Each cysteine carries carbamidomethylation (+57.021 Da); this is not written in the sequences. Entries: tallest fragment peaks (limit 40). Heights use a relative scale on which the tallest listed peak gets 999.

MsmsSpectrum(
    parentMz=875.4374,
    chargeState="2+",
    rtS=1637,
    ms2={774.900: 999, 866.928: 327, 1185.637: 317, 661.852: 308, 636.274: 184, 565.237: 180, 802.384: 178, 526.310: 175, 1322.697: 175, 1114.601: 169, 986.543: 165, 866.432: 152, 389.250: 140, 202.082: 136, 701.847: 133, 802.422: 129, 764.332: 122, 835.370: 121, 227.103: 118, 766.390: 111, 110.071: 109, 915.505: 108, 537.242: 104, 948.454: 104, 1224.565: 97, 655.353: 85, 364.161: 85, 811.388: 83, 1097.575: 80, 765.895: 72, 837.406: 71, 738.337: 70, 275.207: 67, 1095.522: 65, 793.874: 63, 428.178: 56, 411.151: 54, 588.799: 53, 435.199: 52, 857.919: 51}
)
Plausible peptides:
1) SNPEHAQALFEHNKK, probability 0.99
Elemental formula: C76H116N24O24
Mass error: +0.5 ppm
Bond coverage: 12 of 14
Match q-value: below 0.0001
Protein: Pyruvate-ferredoxin/flavodoxin oxidoreductase (por, A0AA86AQI5)
Protein's organism: Sulfurospirillum multivorans
Residues whose order the peaks leave open: S1-N2, P3-E4
Explained peaks:
- y2 +KK, 275.207
- y3 +N, 389.250
- y4 +H, 526.310
- y5 +E, 655.353
- y6 +F, 802.422
- y7 +L, 915.505
- y8 +A, 986.543
- y9 +Q, 1114.601
- y10 +A, 1185.637
- y11 +H, 1322.697
- y11(2+), 661.852
- y13(2+) +PE, 774.900
- b2 +SN, 202.082
- b4 +PE, 428.178
- b5 +H, 565.237
- b6 +A, 636.274
- b7 +Q, 764.332
- b8 +A, 835.370
- b9 +L, 948.454
- b10 +F, 1095.522
- b11 +E, 1224.565
- b13(2+) +HN, 738.337
- b14(2+) +K, 802.384
- y9-17, 1097.575
- y13-18(2+), 765.895
- y13-17(2+), 766.390
- b4-17, 411.151
- b14-17(2+), 793.874
- a5, 537.242
- parent-18(2+), 866.432
- parent-17(2+), 866.928
- internal-PE, 227.103
- internal-PEH, 364.161
- internal-PEHA, 435.199
- immonium H, 110.071

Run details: The study covers Sulfurospirillum multivorans and Sulfurospirillum cavolei NBRC 109482. Sample details: material: cells; extract: crude extract, short SDS gel cleanup. Cleaved with trypsin. MS/MS on Orbitrap Fusion, fragmentation by HCD.